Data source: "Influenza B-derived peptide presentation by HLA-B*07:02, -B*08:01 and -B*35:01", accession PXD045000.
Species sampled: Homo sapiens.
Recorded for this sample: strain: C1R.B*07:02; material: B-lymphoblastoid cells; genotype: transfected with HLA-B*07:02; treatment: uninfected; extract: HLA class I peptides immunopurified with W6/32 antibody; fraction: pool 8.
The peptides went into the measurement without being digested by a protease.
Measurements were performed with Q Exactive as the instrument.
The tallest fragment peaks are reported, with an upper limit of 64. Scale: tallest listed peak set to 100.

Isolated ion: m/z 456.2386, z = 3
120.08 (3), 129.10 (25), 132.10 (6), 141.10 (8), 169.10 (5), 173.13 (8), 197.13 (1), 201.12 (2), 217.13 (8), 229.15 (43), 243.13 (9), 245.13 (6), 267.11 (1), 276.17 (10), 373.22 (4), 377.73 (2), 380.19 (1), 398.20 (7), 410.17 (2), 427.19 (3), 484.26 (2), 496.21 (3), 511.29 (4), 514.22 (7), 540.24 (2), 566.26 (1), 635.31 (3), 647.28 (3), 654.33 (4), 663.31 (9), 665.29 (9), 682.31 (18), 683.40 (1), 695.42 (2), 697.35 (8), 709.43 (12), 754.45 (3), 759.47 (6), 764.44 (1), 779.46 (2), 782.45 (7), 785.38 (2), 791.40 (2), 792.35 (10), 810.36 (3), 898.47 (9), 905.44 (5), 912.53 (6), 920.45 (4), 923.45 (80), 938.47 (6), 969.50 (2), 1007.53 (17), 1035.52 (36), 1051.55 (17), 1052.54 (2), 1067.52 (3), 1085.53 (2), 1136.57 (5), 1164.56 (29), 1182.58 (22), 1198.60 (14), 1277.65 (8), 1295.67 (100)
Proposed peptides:
1. APFKPEGELHEL - 0.99
Mods: none
Elemental formula: C63H95N15O19
Calculated monoisotopic mass: 1365.6929 Da
Source protein: Neurobeachin-like protein 2 (NBEAL2, Q6ZNJ1)
Residues: 830-841
Protein's organism: Homo sapiens
Matched peaks: 132.10 -> y1 | 141.10 -> a2 | 169.10 -> b2 | 217.13 -> internal PF-28 | 243.13 -> y2-18 | 245.13 -> internal PF | 267.11 -> internal HE | 276.17 -> internal FK | 373.22 -> internal PFK | 380.19 -> y3-18 | 398.20 -> y3 | 511.29 -> y4 | 663.31 -> internal PEGELH | 697.35 -> y6 | 905.44 -> y8-18 | 923.45 -> y8 | 969.50 -> b9 | 1277.65 -> y11-18 | 1295.67 -> y11